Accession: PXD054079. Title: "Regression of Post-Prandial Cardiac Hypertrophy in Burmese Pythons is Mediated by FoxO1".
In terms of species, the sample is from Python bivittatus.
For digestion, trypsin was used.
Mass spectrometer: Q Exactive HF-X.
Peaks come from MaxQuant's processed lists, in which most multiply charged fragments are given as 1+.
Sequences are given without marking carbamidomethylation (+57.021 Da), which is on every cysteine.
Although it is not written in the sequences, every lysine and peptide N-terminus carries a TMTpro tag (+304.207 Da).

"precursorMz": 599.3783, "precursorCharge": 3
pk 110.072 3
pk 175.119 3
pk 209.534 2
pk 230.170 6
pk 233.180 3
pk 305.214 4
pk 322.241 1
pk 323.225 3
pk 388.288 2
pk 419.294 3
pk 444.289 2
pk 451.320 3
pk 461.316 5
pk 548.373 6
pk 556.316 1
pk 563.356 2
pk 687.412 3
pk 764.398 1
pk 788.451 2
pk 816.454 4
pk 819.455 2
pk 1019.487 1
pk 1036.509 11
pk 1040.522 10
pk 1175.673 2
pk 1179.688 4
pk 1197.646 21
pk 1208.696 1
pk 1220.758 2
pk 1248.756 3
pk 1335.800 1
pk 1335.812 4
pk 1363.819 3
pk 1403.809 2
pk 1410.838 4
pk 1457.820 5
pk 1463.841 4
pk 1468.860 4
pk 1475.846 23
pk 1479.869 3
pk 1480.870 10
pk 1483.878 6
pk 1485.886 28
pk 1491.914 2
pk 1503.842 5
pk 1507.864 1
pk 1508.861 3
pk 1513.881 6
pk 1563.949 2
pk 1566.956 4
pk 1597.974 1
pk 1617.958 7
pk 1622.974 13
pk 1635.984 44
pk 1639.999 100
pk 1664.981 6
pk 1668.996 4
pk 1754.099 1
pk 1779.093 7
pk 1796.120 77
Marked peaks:
ion	m/z
y1 +K	451.32
y2 +P	548.37
y6	1335.81
b1 +R	461.32
b3 +PE	687.41
b4 +E	816.45
b5 +K	1248.76
y5-18	1220.76
precursor	1796.12
tag ion	305.21
Candidates, best first:
#1 RPEEKPK, probable
Formula: C62[13C]21H141N15[15N]6O21; Monoisotopic mass: 1795.1138 Da; Protein match: Phosphodiesterase (PDE1A, A0A9F5IP06); Protein positions: 112-118; Organism: Python bivittatus; Measured neutral mass: 1795.113 Da; Residues whose order the peaks leave open: P2-E3